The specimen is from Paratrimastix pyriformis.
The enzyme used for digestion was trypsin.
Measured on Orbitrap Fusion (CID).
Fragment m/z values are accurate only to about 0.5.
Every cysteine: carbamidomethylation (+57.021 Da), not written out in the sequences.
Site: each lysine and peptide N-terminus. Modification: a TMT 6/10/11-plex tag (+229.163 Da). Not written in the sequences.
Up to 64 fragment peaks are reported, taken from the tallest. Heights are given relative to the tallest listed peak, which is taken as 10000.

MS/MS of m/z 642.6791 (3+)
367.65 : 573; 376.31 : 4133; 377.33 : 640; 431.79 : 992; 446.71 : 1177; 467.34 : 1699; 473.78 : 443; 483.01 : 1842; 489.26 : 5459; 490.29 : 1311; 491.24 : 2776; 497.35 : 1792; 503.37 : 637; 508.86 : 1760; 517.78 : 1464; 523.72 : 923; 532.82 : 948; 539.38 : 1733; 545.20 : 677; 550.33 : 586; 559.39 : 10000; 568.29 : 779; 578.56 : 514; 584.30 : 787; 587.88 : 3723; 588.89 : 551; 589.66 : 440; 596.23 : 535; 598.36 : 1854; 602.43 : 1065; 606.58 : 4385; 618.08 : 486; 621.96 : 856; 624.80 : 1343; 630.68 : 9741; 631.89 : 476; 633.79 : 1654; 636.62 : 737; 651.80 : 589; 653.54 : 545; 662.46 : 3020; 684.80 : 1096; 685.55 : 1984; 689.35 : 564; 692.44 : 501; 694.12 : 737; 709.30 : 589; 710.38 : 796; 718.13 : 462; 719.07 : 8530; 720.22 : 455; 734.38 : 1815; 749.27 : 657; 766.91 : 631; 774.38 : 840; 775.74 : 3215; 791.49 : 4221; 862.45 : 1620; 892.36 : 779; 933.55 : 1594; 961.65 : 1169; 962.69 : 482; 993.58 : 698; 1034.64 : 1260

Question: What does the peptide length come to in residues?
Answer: A total of 14 residues.

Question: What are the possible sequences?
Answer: LSDFGLATTGQDDK
Probability: 0.99
Could also be: none

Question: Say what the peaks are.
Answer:
m/z 559.39: b9-18(2+)
m/z 606.58: y3
m/z 791.49: y5
m/z 376.31: y1
m/z 587.88: b10-18(2+)
m/z 775.74: b13(2+)
m/z 491.24: y2
m/z 734.38: y4
m/z 497.35: y7(2+)
m/z 508.86: b8-18(2+)
m/z 467.34: b7(2+)
m/z 862.45: b6
m/z 933.55: b7
m/z 517.78: b8(2+)
m/z 1034.64: b8
m/z 446.71: y6(2+)
m/z 532.82: y8(2+)
m/z 774.38: y5-17
m/z 568.29: b9(2+)
m/z 892.36: y6
m/z 993.58: y7
m/z 545.20: b3
m/z 377.33: y1 iso1
m/z 692.44: b4
m/z 618.08: y10(2+)

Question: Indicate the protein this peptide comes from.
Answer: non-specific serine/threonine protein kinase (PAPYR_3971, A0ABQ8UL25), residues 241 to 254.

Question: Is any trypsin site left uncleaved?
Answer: No missed cleavages.

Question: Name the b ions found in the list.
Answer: b3, b4, b6, b7, b8, b9 and b13.